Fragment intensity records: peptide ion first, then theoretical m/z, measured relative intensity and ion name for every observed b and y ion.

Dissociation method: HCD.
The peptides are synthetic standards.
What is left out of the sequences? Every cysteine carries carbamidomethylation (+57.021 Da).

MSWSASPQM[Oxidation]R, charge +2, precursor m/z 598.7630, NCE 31
792.367/100 y7;
705.335/69 y6;
634.298/61 y5;
547.266/58 y4;
978.446/17 y8;
219.080/16 b2;
1065.478/14 y9;
175.119/13 y1;
405.159/6 b3;
489.727/3 y8(2+);
322.154/2 y2

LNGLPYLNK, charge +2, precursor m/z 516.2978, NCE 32
634.356/100 y5;
285.156/41 b3;
804.461/23 y7;
228.134/20 b2;
261.156/19 y2;
918.504/13 y8;
374.240/11 y3;
317.682/8 y5(2+);
537.303/6 y4;
747.440/5 y6;
147.113/4 y1;
658.356/2 b6;
398.240/1 b4

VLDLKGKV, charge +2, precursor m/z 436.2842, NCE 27
659.409/100 y6;
772.493/46 y7;
386.750/36 y7(2+);
213.160/26 b2;
544.382/16 y5;
328.187/12 b3;
431.298/10 y4;
330.208/9 y6(2+);
303.203/7 y3;
754.482/5 b7;
118.086/4 y1;
377.745/4 b7(2+);
441.271/3 b4;
272.694/2 y5(2+);
626.387/1 b6;
569.366/1 b5;
246.181/1 y2

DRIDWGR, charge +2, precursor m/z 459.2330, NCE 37
418.220/100 y3;
500.246/61 b4;
401.720/50 y6(2+);
533.247/34 y4;
175.119/32 y1;
646.331/25 y5;
385.219/22 b3;
272.135/16 b2;
232.140/9 y2;
743.347/7 b6;
686.326/5 b5;
343.666/1 b5(2+)

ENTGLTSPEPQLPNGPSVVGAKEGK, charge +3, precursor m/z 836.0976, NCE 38
589.330/100 y6;
1028.573/96 y11;
1239.669/79 y13;
688.399/79 y7;
244.093/39 b2;
461.272/37 y4;
971.552/36 y10;
333.177/31 y3;
204.134/31 y2;
532.309/19 y5;
874.499/17 y9;
147.113/16 y1;
787.467/16 y8;
789.436/13 y16(2+);
486.280/12 y10(2+);
402.162/11 b4;
620.338/11 y13(2+);
1142.616/10 y12;
616.294/8 b6;
345.140/7 b3;
515.246/7 b5;
1352.753/7 y14

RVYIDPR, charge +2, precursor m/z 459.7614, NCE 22
647.351/100 b5;
272.172/93 y2;
175.119/1 y1;
762.414/1 y6;
532.324/1 b4;
256.177/1 b2

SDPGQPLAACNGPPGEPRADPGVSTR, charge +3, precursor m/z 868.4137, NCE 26
1060.021/100 y21(2+);
616.341/36 y6;
919.434/17 y18(2+);
485.199/15 b5;
954.953/9 y19(2+);
883.916/7 y17(2+);
528.283/5 y10(2+);
803.900/5 y16(2+);
718.368/4 y14(2+);
746.879/4 y15(2+);
1152.561/4 y23(2+)

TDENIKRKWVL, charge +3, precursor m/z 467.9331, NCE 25
650.872/100 y10(2+);
593.359/89 y9(2+);
635.849/20 b10(2+);
217.082/19 b2;
528.837/13 y8(2+);
132.102/10 y1;
471.816/4 y7(2+);
586.315/3 b9(2+);
231.170/3 y2;
346.124/1 b3;
545.345/1 y4;
493.275/1 b8(2+);
417.250/1 y3

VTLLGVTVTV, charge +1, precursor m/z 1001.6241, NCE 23
783.497/100 b8;
583.381/93 b6;
684.429/85 b7;
884.545/54 b9;
484.313/38 b5;
688.424/17 y7;
575.340/17 y6;
801.508/10 y8;
427.292/9 b4;
314.207/5 b3;
518.318/5 y5

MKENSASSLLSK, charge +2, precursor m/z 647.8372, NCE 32
1035.532/100 y10;
582.317/60 y11(2+);
234.145/53 y2;
906.489/50 y9;
260.143/36 b2;
389.185/30 b3;
792.446/26 y8;
634.377/21 y6;
705.414/20 y7;
347.229/19 y3;
147.113/16 y1;
948.445/12 b9;
547.345/9 y5;
1163.627/9 y11;
460.313/8 y4;
1061.530/8 b10;
835.361/6 b8;
661.297/6 b6;
503.228/4 b4;
1148.562/4 b11;
590.260/3 b5;
748.329/2 b7;
518.269/1 y10(2+)